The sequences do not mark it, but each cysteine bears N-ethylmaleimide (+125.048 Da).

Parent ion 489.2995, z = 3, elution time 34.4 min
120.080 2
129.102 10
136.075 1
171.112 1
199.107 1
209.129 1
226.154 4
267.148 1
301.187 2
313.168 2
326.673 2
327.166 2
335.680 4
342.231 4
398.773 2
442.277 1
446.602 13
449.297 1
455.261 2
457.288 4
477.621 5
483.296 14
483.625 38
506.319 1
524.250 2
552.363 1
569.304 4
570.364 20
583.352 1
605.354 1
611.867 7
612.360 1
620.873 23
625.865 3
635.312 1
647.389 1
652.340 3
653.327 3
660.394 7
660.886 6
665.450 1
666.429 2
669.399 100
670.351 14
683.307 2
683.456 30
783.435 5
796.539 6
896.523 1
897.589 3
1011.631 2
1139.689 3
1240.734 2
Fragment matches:
* 301.187 = y3 +GPK
* 457.288 = y4 +R
* 683.456 = y6 +LL
* 342.231 = y6++
* 796.539 = y7 +L
* 398.773 = y7++
* 897.589 = y8 +T
* 449.297 = y8++
* 1011.631 = y9 +N
* 506.319 = y9++
* 1139.689 = y11 +GA
* 1240.734 = y12 +T
* 620.873 = y12++
* 669.399 = y13++ +P
* 446.602 = y13+++
* 226.154 = b2 +KP
* 455.261 = b5 +TGA
* 569.304 = b6 +N
* 670.351 = b7 +T
* 335.680 = b7++
* 783.435 = b8 +L
* 896.523 = b9 +L
* 583.352 = b11++ +LR
* 611.867 = b12++ +G
* 660.394 = b13++ +P
* 129.102 = y1-H2O
* 666.429 = y6-NH3
* 612.360 = y12-NH3++
* 660.886 = y13-NH3++
* 209.129 = b2-NH3
* 652.340 = b7-H2O
* 653.327 = b7-NH3
* 326.673 = b7-H2O++
* 327.166 = b7-NH3++
* 483.296 = p-H2O+++
* 483.625 = p-NH3+++
* 171.112 = int. PT-CO
* 199.107 = int. PT
Sequences that fit:
1) KPTGANTLLLRGPK	high, 99%
Modifications: none | Chemical formula: C65H116N20O18 | Calculated monoisotopic mass: 1464.8776 Da | Precursor error: -0.7 ppm | Cleavages seen: 12 of 13 | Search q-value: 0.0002 | Residues the ladder does not order: G4-A5

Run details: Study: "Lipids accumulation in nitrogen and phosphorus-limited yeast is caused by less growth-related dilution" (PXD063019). The study covers Yarrowia lipolytica and Rhodotorula toruloides. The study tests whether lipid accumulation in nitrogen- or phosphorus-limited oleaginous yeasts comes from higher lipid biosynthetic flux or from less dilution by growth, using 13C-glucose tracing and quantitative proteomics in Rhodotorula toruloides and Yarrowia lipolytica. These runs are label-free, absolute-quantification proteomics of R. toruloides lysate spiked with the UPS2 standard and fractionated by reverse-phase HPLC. Recorded for this sample: strain: IFO0880; material: cells; method: label-free data-dependent acquisition, Orbitrap Fusion Lumos. Digestion: trypsin. Which fragmentation method? HCD.